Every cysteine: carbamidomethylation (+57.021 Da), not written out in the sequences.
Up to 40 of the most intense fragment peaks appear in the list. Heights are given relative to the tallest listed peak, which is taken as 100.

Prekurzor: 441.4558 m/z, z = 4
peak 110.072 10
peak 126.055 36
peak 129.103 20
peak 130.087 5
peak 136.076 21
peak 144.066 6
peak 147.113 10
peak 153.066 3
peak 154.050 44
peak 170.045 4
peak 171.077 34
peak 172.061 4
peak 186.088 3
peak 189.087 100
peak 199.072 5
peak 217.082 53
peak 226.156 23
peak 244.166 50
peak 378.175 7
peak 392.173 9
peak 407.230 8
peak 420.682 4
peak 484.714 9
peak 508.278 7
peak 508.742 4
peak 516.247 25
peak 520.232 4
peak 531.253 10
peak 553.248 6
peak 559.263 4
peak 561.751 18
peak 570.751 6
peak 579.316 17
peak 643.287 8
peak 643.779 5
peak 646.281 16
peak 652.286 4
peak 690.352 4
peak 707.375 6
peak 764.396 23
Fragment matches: 147.113 (y1 +K); 244.166 (y2 +P); 407.230 (y3 +Y); 508.278 (y4 +T); 579.316 (y5 +A); 707.375 (y6 +Q); 764.396 (y7 +G); 508.742 (y9++ +DH); 516.247 (y14+++); 559.263 (y15+++ +E); 217.082 (b2 +SE); 129.103 (y1-H2O); 130.087 (y1-NH3); 226.156 (y2-H2O); 690.352 (y6-NH3); 199.072 (b2-H2O); 189.087 (a2); 186.088 (internal GQ); 110.072 (Imm-H); 136.076 (Imm-Y)
ID: SESTRGEDHGQATYPK - 0.99
Calculated mass: 1761.7918 Da | Matched intensity: 63% | Protein's organism: Homo sapiens | Measured neutral mass: 1761.794 Da

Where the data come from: This one is from Homo sapiens. Method used for fragmentation: HCD.